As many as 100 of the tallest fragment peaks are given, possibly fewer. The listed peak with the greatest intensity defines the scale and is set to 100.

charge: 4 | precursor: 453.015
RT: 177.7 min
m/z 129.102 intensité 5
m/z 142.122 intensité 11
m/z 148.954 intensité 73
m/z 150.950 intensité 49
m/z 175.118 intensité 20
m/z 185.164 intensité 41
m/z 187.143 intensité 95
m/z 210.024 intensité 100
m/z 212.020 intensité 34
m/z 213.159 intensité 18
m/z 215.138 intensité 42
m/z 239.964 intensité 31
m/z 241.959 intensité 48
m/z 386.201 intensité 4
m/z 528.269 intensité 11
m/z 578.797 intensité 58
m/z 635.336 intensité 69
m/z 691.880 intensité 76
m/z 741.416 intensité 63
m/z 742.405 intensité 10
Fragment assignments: y(1) = 175.118; int. IV-CO = 185.164; a(2) = 187.143; int. IV = 213.159; b(2) = 215.138; y(9)^3+ = 386.201; y(8)^2+ = 528.269; y(9)^2+ = 578.797; y(10)^2+ = 635.336; y(11)^2+ = 691.880; y(12)^2+ = 741.416
Top candidate: LTIVLITHEMDVIRR (near certain)
Mods: none
Share of listed intensity explained: 58%
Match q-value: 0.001
Stretches of unproven order: L1-T2, H8-R14

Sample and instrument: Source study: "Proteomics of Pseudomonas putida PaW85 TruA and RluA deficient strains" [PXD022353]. Sampled organism(s): Pseudomonas putida KT2440. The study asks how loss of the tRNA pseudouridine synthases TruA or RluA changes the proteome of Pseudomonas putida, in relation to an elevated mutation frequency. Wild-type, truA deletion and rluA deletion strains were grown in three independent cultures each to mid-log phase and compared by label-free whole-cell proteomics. Proteins were digested with trypsin. Acquisition instrument: LTQ Orbitrap XL.